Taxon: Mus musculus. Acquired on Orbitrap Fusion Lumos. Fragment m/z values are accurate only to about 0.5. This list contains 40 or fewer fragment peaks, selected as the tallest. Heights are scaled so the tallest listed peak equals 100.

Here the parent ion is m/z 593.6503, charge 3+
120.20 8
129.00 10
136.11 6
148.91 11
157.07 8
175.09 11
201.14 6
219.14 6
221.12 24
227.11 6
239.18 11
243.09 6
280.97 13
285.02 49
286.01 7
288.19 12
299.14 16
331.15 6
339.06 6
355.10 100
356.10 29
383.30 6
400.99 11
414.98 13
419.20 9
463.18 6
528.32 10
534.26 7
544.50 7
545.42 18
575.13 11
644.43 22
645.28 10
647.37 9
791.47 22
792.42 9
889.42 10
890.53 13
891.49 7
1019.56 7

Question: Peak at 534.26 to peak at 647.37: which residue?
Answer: The distance between the peaks is 113.11, which fits the residue mass of leucine or isoleucine (L/I), 113.08.

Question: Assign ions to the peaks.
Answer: 120.20 -> immonium F, 157.07 -> y1-H2O, 175.09 -> y1, 288.19 -> y2, 528.32 -> y4-NH3, 534.26 -> b4, 545.42 -> y4, 644.43 -> y5, 645.28 -> y5 M+1, 647.37 -> b5, 791.47 -> y6, 792.42 -> y6 M+1, 889.42 -> b7, 890.53 -> y7, 891.49 -> y7 M+1, 1019.56 -> y8

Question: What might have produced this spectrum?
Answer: {"M(ox)KEEIIEVFVQELR": "99%"}

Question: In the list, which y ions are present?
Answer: y1, y2, y4, y5, y6, y7 and y8.

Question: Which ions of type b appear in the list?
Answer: b4, b5 and b7.

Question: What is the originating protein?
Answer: Vasodilator-stimulated phosphoprotein (Vasp, P70460), residues 357 to 370.